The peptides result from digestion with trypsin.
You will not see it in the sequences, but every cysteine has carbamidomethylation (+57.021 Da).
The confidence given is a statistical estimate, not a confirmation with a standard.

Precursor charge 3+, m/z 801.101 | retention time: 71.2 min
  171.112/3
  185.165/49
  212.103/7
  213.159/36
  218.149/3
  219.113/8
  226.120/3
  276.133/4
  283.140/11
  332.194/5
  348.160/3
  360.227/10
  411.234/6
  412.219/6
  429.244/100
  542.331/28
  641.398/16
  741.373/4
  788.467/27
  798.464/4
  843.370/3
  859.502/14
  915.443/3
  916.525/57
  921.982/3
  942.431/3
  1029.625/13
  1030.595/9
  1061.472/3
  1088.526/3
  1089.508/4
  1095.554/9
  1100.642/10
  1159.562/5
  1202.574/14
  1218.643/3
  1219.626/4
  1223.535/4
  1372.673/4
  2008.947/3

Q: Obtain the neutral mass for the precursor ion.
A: By the relation M = (m/z − 1.00728) × 3, M is 2400.281 Da.

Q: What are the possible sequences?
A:
  VIFAEDGNKGGNVALGAFVLPNAK (0.99)

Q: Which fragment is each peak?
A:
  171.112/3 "internal VA"
  185.165/49 "a2"
  212.103/7 "internal PN"
  213.159/36 "b2"
  218.149/3 "y2"
  219.113/8 "internal FA"
  226.120/3 "?"
  276.133/4 "internal GAF"
  283.140/11 "internal PNA"
  332.194/5 "y3"
  348.160/3 "?"
  360.227/10 "b3"
  411.234/6 "y4-H2O"
  412.219/6 "y4-NH3"
  429.244/100 "y4"
  542.331/28 "y5"
  641.398/16 "y6"
  741.373/4 "?"
  788.467/27 "y7"
  798.464/4 "?"
  843.370/3 "?"
  859.502/14 "y8"
  915.443/3 "?"
  916.525/57 "y9"
  921.982/3 "b19-NH3 2+"
  942.431/3 "?"
  1029.625/13 "?"
  1030.595/9 "?"
  1061.472/3 "?"
  1088.526/3 "b11"
  1089.508/4 "?"
  1095.554/9 "?"
  1100.642/10 "y11"
  1159.562/5 "?"
  1202.574/14 "b12"
  1218.643/3 "?"
  1219.626/4 "?"
  1223.535/4 "?"
  1372.673/4 "b14"
  2008.947/3 "?"

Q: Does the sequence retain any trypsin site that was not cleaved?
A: 1 missed: after K9.

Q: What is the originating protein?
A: Endonuclease (SMACR_00121, A0A8S8ZVN5), residues 256 to 279.